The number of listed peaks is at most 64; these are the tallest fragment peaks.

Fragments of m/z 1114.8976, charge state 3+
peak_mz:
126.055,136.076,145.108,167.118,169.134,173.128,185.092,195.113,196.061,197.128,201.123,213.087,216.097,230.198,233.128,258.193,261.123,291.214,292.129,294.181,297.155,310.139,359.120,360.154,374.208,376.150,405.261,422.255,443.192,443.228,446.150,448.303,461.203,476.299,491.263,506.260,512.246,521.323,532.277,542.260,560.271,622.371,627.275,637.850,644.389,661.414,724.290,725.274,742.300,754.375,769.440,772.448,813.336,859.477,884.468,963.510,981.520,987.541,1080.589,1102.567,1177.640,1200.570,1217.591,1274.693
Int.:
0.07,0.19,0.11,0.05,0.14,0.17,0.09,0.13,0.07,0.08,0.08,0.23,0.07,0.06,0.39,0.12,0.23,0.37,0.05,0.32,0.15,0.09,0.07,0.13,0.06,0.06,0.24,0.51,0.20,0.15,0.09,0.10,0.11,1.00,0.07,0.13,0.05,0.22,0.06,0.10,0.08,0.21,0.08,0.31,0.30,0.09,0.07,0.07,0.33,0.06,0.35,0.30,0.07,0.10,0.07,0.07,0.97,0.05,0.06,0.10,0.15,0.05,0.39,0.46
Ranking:
* (itraq4)-LFAPAQSQDDPYLSIYDPPVPDFTVMK(itraq4): 99%
Formula: C150[13C]6H232N32[15N]2O45S
Share of listed intensity explained: 88%
Backbone bonds with an ion: 19 of 26
From protein: Mannose-6-phosphate isomerase (Mpi, Q924M7)
Location: 323-349
Measured neutral mass: 3341.671 Da
Residues whose order the peaks leave open: P4-A5, P11-D17
Ions assigned:
- 136.076: Y immonium
- 145.108: whole tag
- 167.118: int PP-CO
- 169.134: int PV-CO
- 173.128: int LS-CO
- 185.092: int DP-CO
- 195.113: int PP
- 197.128: int PV
- 201.123: int LS
- 213.087: int DP
- 216.097: int QS
- 230.198: a1
- 233.128: int PY-CO
- 258.193: b1
- 261.123: int PY
- 291.214: y1
- 294.181: int PPV
- 297.155: int PAQ
- 310.139: int DPP
- 359.120: int QDD
- 360.154: int PDF
- 374.208: int PYL
- 376.150: int DPY
- 405.261: b2
- 422.255: y2
- 446.150: int SQDD
- 448.303: a3
- 461.203: int PDFT
- 476.299: b3
- 491.263: y7 2+
- 506.260: int PPVPD
- 512.246: int PAQSQ
- 521.323: y3
- 560.271: int PDFTV
- 622.371: y4
- 627.275: int PAQSQD
- 637.850: y10 2+
- 644.389: b5
- 769.440: y5
- 772.448: b6
- 859.477: b7
- 884.468: y6
- 963.510: y7-H2O
- 981.520: y7
- 987.541: b8
- 1080.589: y8
- 1102.567: b9
- 1177.640: y9
- 1200.570: b10-NH3
- 1217.591: b10
- 1274.693: y10

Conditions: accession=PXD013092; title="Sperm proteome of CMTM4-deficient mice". The biological source of the sample is Mus musculus. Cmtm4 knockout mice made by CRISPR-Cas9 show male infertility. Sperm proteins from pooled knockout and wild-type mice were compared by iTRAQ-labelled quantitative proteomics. The sample: material: sperm; itraq mix: Cmtm4 knockout and wild type. Digestion was done with trypsin. What were the spectra measured on? Q Exactive.